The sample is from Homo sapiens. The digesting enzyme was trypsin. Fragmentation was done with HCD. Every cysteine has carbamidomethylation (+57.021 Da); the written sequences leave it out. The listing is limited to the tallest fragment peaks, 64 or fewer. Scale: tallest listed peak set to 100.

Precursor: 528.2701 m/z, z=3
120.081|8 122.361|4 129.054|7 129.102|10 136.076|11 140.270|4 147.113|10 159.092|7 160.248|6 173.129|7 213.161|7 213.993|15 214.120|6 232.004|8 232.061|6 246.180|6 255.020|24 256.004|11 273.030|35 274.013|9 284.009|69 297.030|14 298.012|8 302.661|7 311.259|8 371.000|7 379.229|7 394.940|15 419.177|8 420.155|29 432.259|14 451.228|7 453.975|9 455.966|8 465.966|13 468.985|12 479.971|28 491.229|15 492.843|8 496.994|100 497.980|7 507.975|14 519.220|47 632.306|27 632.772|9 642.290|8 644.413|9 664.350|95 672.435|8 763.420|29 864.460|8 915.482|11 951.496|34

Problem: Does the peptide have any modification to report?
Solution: Yes, the peptide bears oxidation on M4.

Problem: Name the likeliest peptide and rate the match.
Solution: SGQM[+15.9949]VISTVTMWVK [99%]

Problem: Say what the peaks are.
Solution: y_1-18 at 129.102 | y_1 at 147.113 | immonium W at 159.092 | y_2 at 246.180 | internal TMW at 419.177 | b_4 at 420.155 | y_3 at 432.259 | a_5 at 491.229 | b_5 at 519.220 | b_6 at 632.306 | y_5 at 664.350 | y_6 at 763.420 | y_7 at 864.460 | y_8 at 951.496

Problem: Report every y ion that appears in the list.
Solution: y1, y2, y3, y5, y6, y7 and y8.